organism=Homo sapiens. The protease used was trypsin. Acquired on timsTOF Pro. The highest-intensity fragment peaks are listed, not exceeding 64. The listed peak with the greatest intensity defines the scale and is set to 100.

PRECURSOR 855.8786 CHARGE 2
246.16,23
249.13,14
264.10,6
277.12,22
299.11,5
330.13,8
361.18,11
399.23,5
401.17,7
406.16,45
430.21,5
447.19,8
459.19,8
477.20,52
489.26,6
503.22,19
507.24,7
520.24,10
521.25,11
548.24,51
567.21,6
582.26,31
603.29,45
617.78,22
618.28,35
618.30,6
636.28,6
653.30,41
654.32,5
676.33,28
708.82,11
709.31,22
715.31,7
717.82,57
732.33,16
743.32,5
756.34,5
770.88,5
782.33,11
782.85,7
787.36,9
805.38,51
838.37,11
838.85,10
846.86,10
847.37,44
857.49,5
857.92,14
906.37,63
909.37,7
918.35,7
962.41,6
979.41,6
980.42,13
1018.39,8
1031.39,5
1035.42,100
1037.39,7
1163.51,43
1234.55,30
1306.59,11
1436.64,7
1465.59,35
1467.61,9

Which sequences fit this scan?
FEEAAKEC[Propionamide]ENQDAR
Reliability: 99%

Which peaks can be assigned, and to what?
246.16 = y2 | 249.13 = a2 | 277.12 = b2 | 330.13 = int(EEA) | 361.18 = y3 | 406.16 = b3 | 459.19 = b4-H2O | 477.20 = b4 | 520.24 = a5 | 548.24 = b5 | 582.26 = y9^2 | 603.29 = y5 | 617.78 = y10^2 | 653.30 = y11^2 | 676.33 = b6 | 708.82 = y12-H2O^2 | 709.31 = y12-NH3^2 | 715.31 = y6-NH3 | 717.82 = y12^2 | 732.33 = y6 | 787.36 = b7-H2O | 805.38 = b7 | 846.86 = prec-H2O^2 | 906.37 = y7 | 979.41 = b8 | 1018.39 = y8-NH3 | 1035.42 = y8 | 1163.51 = y9 | 1234.55 = y10 | 1465.59 = b12